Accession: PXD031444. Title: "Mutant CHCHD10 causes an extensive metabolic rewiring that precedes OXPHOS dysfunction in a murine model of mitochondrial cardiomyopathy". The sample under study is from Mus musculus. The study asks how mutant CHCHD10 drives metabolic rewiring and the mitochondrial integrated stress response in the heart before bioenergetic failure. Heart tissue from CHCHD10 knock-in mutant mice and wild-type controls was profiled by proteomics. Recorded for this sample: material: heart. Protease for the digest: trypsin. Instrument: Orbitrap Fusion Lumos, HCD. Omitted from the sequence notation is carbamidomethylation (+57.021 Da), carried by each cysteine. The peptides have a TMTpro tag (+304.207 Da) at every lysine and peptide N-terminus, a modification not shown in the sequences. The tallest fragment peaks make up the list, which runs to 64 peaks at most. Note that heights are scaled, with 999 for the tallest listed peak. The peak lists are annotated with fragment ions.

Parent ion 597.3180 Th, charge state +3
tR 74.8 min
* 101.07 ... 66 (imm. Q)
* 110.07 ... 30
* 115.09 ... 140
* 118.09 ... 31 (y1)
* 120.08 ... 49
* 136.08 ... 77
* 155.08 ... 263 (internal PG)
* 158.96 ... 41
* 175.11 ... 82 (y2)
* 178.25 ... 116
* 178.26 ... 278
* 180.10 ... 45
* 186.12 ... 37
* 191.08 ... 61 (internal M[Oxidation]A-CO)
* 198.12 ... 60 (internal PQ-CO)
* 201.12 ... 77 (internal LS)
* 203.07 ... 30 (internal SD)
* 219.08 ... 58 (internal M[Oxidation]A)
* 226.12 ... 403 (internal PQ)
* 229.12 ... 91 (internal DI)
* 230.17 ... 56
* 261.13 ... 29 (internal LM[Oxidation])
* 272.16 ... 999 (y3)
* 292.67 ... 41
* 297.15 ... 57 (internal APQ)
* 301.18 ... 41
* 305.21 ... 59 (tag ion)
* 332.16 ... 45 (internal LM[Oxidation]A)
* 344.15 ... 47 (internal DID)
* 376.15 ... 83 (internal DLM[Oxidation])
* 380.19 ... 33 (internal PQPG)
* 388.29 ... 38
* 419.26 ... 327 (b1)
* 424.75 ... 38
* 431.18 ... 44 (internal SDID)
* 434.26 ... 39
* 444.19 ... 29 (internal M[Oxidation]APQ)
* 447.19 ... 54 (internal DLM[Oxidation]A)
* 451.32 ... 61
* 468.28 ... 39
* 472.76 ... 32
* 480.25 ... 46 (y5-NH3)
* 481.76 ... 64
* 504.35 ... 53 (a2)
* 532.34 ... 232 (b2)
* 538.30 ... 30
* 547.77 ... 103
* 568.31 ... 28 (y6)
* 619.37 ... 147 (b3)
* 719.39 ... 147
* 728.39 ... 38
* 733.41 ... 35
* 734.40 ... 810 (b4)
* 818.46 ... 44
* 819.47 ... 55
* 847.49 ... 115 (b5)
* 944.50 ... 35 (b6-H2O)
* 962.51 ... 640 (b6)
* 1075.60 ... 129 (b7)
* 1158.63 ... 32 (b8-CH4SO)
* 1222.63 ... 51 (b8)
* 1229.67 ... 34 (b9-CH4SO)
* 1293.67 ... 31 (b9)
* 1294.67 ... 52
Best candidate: NLSDIDLM[Oxidation]APQPGV - near certain
Mods: oxidation on M8; Chemical formula: C71[13C]7H129N17[15N]2O26S; Calculated mass: 1788.9252 Da; Precursor mass error: +3.9 ppm; Bonds covered: 12 of 13; Protein: Mitochondrial import receptor subunit TOM6 homolog (Tomm6, Q9CQN3); Protein positions: 61-74; Taxon: Mus musculus; Neutral mass: 1788.932 Da; Order taken from the database: P10-Q11